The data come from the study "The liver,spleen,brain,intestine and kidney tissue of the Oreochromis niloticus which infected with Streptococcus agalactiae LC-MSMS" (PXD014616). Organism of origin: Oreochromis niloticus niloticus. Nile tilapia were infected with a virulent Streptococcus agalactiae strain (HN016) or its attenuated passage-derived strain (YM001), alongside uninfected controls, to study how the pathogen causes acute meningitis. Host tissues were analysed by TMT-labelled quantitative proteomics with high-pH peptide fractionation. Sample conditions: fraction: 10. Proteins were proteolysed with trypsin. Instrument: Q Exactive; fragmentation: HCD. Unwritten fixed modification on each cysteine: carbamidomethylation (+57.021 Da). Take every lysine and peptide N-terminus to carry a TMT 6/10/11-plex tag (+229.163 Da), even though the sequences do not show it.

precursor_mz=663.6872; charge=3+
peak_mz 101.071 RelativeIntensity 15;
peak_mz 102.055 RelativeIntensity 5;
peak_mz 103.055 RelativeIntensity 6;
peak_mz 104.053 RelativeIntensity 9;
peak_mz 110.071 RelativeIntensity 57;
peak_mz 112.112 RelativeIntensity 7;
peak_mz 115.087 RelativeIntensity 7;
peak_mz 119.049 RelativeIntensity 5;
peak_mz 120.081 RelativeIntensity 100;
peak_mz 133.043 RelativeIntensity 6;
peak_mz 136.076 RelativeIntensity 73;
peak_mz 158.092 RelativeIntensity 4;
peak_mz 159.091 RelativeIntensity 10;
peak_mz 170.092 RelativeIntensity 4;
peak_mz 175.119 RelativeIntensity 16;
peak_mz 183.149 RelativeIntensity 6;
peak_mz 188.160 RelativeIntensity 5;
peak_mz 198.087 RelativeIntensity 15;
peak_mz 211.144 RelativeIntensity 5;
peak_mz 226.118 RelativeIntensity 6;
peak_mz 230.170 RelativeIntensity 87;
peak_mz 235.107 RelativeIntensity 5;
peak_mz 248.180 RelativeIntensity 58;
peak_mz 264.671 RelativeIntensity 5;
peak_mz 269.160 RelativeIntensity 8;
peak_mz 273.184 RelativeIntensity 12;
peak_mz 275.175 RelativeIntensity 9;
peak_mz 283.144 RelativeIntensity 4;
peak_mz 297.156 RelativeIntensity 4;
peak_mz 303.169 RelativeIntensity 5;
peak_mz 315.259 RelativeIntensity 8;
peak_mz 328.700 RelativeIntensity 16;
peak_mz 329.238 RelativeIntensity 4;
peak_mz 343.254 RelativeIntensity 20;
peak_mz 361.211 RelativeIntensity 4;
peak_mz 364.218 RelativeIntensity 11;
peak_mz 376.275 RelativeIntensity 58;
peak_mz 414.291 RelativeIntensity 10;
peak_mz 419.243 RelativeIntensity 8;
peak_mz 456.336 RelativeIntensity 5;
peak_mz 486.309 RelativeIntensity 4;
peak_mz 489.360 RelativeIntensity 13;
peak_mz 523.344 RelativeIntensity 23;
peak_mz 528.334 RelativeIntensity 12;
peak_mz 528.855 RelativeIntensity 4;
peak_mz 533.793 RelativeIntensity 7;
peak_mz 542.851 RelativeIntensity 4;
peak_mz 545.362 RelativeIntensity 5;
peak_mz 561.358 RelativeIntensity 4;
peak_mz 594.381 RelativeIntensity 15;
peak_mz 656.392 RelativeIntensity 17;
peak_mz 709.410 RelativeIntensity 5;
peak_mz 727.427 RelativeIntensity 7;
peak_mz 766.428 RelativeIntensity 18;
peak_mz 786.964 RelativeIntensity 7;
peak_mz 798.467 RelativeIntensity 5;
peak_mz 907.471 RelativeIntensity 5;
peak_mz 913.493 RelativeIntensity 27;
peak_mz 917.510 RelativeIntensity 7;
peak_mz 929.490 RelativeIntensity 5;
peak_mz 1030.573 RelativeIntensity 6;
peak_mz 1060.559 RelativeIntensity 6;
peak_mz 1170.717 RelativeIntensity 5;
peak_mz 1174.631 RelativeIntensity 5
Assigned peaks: 376.275 [y1] | 523.344 [y2] | 594.381 [y3] | 709.410 [y4] | 766.428 [y5] | 929.490 [y6] | 343.254 [b1] | 414.291 [b2] | 528.334 [b3] | 656.392 [b4] | 727.427 [b5] | 798.467 [b6] | 913.493 [b7] | 1060.559 [b8] | 315.259 [a1] | 101.071 [Imm-Q] | 120.081 [Imm-F] | 136.076 [Imm-Y] | 230.170 [intact tag]
Top candidate: LANQAADFYGDAFK (0.99)
Monoisotopic mass: 1988.0409 Da | Precursor mass error: -0.6 ppm | Intensity explained: 56% | Precursor neutral mass: 1988.040 Da | Order not fixed by the main ion series: none